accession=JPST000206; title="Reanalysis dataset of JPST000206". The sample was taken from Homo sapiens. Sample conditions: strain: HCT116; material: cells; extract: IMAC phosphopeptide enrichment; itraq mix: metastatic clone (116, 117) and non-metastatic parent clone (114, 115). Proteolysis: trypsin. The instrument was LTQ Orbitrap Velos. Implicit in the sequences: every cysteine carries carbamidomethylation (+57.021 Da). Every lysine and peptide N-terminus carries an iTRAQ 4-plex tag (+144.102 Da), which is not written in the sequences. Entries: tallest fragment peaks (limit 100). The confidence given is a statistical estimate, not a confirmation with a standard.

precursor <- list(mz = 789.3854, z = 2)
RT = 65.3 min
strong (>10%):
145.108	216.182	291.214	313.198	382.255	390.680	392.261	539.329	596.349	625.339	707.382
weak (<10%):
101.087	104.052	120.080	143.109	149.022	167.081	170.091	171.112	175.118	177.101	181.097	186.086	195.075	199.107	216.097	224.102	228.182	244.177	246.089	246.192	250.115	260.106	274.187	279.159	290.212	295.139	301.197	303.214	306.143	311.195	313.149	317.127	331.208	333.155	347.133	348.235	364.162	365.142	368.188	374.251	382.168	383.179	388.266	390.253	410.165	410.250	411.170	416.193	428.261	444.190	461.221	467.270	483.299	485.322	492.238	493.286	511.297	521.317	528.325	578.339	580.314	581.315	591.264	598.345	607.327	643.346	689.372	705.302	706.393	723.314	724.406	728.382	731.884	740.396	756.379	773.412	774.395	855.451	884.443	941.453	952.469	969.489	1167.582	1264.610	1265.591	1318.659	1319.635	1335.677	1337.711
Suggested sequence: VS(+79.97)PTNMQGFTK [high, 99%]
Mods: phosphorylation on S2
Formula: C60[13C]6H109N16[15N]2O22PS
Error: -0.1 ppm
Share of listed intensity explained: 65%
Bonds covered: 9 of 10
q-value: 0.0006
From protein: Histone deacetylase 3 (HDAC3, O15379)
Position in protein: 73-83
Organism: Homo sapiens
Measured neutral mass: 1576.756 Da
Assignments: 104.052 = imm. M | 120.080 = imm. F | 145.108 = tag ion | 171.112 = internal PT-CO | 181.097 = internal PT-H2O | 186.086 = internal QG | 199.107 = internal PT | 216.097 = internal TN | 216.182 = a1 | 244.177 = b1 | 246.089 = internal NM | 260.106 = internal MQ | 274.187 = y1-NH3 | 291.214 = y1 | 295.139 = internal PTN-H2O | 306.143 = internal GFT | 313.149 = internal PTN | 313.198 = b2-H3PO4 | 317.127 = internal MQG | 333.155 = internal QGF | 374.251 = y2-H2O | 383.179 = a2 | 392.261 = y2 | 410.250 = b3-H3PO4 | 411.170 = b2 | 444.190 = internal PTNM | 511.297 = b4-H3PO4 | 521.317 = y3-H2O | 539.329 = y3 | 578.339 = y4-H2O | 591.264 = b4-H2O | 596.349 = y4 | 625.339 = b5-H3PO4 | 705.302 = b5-H2O | 706.393 = y5-H2O | 707.382 = y5-NH3 | 723.314 = b5 | 724.406 = y5 | 740.396 = p-H3PO4²⁺ | 756.379 = b6-H3PO4 | 855.451 = y6 | 884.443 = b7-H3PO4 | 941.453 = b8-H3PO4 | 952.469 = y7-NH3 | 969.489 = y7 | 1167.582 = y9